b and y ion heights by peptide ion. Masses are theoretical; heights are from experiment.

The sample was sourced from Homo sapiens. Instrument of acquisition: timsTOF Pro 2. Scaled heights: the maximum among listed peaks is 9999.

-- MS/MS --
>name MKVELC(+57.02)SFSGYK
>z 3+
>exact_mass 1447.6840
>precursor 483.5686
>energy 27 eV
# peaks
260.143 3042 <b2>, 310.176 4970 <y2>, 359.211 3100 <b3>, 367.198 3625 <y3>, 424.684 6664 <y7^2+>, 454.230 9062 <y4>, 481.226 2456 <y8^2+>, 488.254 2866 <b4>, 498.238 3859 <b8^2+>, 601.298 8539 <y5>,
601.338 9940 <b5>, 659.329 4328 <y11^2+>, 688.330 9999 <y6>, 761.368 1404 <b6>, 848.361 2749 <y7>, 848.400 702 <b7>, 961.445 1286 <y8>, 1090.487 3977 <y9>, 1189.556 1521 <y10>

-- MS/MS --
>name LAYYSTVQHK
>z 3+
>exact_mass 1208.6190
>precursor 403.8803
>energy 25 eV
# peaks
284.172 2174 <y2>, 348.192 1160 <b3>, 412.230 3217 <y3>, 511.255 261 <b4>, 511.299 1999 <y4>, 513.256 2435 <y8^2+>, 612.346 1855 <y5>, 699.378 9999 <y6>, 862.442 1942 <y7>, 1025.505 2203 <y8>

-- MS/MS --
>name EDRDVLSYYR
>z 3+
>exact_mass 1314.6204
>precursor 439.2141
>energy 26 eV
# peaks
338.182 2361 <y2>, 351.184 1172 <y5^2+>, 401.178 1300 <b3>, 408.198 760 <b7^2+>, 458.232 1457 <y7^2+>, 501.246 1838 <y3>, 516.205 4375 <b4>, 571.262 333 <b9^2+>, 588.278 9999 <y4>, 593.796 1141 <y9^2+>,
615.273 4184 <b5>, 701.362 1743 <y5>, 728.357 760 <b6>, 800.430 824 <y6>, 815.389 1316 <b7>, 915.457 887 <y7>

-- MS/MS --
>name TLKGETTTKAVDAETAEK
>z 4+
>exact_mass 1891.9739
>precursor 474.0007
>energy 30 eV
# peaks
215.139 502 <b2>, 276.155 2488 <y2>, 315.676 1220 <b6^2+>, 343.234 275 <b3>, 347.193 2715 <y3>, 366.200 849 <b7^2+>, 382.177 502 <y7^2+>, 400.255 1184 <b4>, 448.240 9999 <y4>, 467.230 1053 <y9^2+>,
480.772 849 <b9^2+>, 516.290 1770 <b10^2+>, 529.298 3506 <b5>, 531.277 1256 <y10^2+>, 565.824 1053 <b11^2+>, 577.283 3923 <y5>, 581.801 610 <y11^2+>, 623.338 2141 <b12^2+>, 630.346 1698 <b6>, 632.325 622 <y12^2+>,
648.320 1627 <y6>, 658.856 1041 <b13^2+>, 682.849 1817 <y13^2+>, 723.378 323 <b14^2+>, 731.393 2033 <b7>, 747.370 610 <y14^2+>, 763.347 2488 <y7>, 775.881 705 <y15^2+>, 809.420 562 <b16^2+>, 832.441 2571 <b8>,
839.928 1088 <y16^2+>, 862.415 1734 <y8>, 933.452 2668 <y9>, 960.536 658 <b9>, 1031.573 933 <b10>, 1061.547 299 <y10>, 1130.642 419 <b11>, 1162.595 634 <y11>

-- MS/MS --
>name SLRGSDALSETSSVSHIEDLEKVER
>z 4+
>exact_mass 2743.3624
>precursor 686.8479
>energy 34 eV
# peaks
304.162 1950 <y2>, 387.229 1843 <y6^2+>, 509.264 1979 <y8^2+>, 531.325 1599 <y4>, 616.305 1544 <b6>, 634.336 2221 <y10^2+>, 660.367 515 <y5>, 677.852 2357 <y11^2+>, 687.342 9999 <b7>, 770.902 3469 <y13^2+>,
773.452 840 <y6>, 800.426 2195 <b8>, 814.418 3144 <y14^2+>, 864.942 1950 <y15^2+>, 887.458 1409 <b9>, 888.479 1734 <y7>, 929.463 2114 <y16^2+>, 972.979 3034 <y17^2+>, 986.466 759 <b19^2+>, 1016.501 1138 <b10>,
1017.521 922 <y8>, 1130.605 651 <y9>, 1354.696 1219 <y11>

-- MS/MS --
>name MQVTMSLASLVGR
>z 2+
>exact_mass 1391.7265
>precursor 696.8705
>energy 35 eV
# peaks
260.106 4609 <b2>, 359.175 3662 <b3>, 460.222 3117 <b4>, 531.325 5590 <y5>, 591.263 1526 <b5>, 602.362 5322 <y6>, 678.295 3728 <b6>, 715.446 3628 <y7>, 802.478 9999 <y8>, 862.416 2846 <b8>,
933.519 7729 <y9>, 1034.566 4677 <y10>, 1133.635 4304 <y11>, 1261.693 1661 <y12>

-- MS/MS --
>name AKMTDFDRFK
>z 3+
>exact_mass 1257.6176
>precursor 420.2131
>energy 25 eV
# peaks
356.692 9999 <y5^2+>, 414.206 5078 <y6^2+>, 432.228 3230 <b4>, 450.282 5385 <y3>, 464.730 7690 <y7^2+>, 530.250 5537 <y8^2+>, 547.254 3923 <b5>, 565.309 6078 <y4>, 712.378 8232 <y5>, 827.405 6308 <y6>,
928.452 6078 <y7>, 1059.493 1615 <y8>